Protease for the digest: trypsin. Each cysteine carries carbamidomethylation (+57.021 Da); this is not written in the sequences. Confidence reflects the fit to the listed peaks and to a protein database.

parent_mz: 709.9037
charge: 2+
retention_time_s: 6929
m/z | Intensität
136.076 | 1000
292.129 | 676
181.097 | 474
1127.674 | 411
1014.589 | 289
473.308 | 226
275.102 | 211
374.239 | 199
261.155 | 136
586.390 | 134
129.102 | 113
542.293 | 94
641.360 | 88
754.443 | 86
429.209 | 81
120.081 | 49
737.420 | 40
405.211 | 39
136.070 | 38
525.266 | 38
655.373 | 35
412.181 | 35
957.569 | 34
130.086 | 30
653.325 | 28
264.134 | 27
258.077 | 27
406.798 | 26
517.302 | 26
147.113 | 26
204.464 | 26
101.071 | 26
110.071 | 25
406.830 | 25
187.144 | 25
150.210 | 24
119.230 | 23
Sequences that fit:
1. YQLGGSNILVLNK (prob. 0.75)
2. YQLGGSNIIVLNK (prob. 0.25)
Neutral mass: 1417.793 Da
Fragment matches for the leading candidate: {"136.076": "Y immonium", "292.129": "b2", "1127.674": "y11", "1014.589": "y10", "473.308": "y4", "275.102": "b2-NH3", "374.239": "y3", "261.155": "y2", "586.390": "y5", "129.102": "y1-H2O", "405.211": "b3", "957.569": "y9", "130.086": "y1-NH3", "264.134": "a2", "147.113": "y1", "101.071": "Q immonium"}